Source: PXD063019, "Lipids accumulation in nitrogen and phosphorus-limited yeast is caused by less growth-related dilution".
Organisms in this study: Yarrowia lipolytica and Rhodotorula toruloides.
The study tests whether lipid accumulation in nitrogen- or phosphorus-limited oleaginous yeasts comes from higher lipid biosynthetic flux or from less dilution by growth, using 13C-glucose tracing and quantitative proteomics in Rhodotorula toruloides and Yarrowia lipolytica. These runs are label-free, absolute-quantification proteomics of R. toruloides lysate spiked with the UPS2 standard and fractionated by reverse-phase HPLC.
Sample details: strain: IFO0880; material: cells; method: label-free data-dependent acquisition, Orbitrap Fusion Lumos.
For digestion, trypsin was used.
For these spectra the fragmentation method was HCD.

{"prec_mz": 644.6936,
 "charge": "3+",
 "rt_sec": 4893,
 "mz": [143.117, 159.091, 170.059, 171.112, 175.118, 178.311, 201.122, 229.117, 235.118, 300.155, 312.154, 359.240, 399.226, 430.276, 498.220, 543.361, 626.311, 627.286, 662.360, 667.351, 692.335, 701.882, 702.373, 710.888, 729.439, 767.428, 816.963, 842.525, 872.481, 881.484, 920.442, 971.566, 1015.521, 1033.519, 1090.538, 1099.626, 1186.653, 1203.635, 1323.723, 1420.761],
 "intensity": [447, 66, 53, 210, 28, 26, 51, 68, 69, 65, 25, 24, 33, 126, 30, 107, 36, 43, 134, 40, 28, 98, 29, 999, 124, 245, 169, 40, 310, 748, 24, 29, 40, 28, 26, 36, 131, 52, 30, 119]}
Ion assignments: 175.118 y1, 359.240 y3, 430.276 y4, 543.361 y5, 729.439 y6, 842.525 y7, 971.566 y8, 1099.626 y9, 1186.653 y10, 1323.723 y11, 662.360 y11^2, 1420.761 y12, 710.888 y12^2, 767.428 y13^2, 816.963 y14^2, 881.484 y15^2, 171.112 b2, 300.155 b3, 399.226 b4, 1203.635 b11, 701.882 y12-H2O^2, 702.373 y12-NH3^2, 872.481 y15-H2O^2, 143.117 a2, 201.122 internal VE-CO, 229.117 internal VE, 235.118 internal PH, 692.335 internal PHSQEL, 159.091 immonium W
ID: AVEVIPHSQELWLALAR, firm
PTMs: none; Molecular formula: C89H142N24O24; Error: -2.0 ppm; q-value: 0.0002; Observed mass: 1931.059 Da; Order not fixed by the main ion series: A1-V2, L15-A16